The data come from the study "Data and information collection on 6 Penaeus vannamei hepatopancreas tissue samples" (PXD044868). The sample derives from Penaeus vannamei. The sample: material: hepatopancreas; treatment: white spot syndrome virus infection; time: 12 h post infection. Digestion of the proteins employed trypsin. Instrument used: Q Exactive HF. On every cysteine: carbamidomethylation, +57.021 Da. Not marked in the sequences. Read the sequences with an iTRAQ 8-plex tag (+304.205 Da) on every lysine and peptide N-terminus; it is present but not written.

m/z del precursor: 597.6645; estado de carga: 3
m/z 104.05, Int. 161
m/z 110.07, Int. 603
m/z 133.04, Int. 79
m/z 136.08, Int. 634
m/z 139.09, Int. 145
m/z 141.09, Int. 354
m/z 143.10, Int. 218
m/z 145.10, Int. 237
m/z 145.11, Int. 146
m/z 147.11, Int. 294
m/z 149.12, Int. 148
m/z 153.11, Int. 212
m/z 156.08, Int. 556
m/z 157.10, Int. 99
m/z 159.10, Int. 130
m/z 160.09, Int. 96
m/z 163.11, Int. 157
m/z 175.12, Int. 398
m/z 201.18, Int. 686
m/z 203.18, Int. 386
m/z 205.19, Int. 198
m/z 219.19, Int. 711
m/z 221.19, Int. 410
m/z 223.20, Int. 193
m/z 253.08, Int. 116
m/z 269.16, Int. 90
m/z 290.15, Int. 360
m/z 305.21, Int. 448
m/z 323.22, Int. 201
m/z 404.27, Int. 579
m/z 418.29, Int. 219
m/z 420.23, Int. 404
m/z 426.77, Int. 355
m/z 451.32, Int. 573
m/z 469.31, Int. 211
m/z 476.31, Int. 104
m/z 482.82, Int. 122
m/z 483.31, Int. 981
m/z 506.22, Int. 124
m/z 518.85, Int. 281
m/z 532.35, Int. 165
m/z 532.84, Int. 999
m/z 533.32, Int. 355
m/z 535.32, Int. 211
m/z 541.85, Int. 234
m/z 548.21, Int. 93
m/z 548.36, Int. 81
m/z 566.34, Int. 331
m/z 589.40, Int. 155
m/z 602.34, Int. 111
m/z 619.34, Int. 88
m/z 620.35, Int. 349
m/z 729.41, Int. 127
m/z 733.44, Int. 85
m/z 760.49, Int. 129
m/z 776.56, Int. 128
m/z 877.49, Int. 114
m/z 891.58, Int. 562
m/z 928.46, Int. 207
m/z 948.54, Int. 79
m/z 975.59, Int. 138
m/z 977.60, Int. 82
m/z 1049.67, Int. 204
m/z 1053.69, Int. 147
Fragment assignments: y1 +K at 451.32; y2 +D at 566.34; y3 +Y at 729.41; b1 +L at 418.29; b2 +D at 533.32; b3 +S at 620.35; b4 +L at 733.44; b6 +SG at 877.49; b3-H2O at 602.34; imm. Y at 136.08
ID: LDSLSGANYDK
How sure: 99%
Elemental formula: C64[13C]14H127N19[15N]2O26 | Theoretical neutral mass: 1789.9672 Da | Error: +2.5 ppm | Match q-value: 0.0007 | Order taken from the database: S5-G6, A7-N8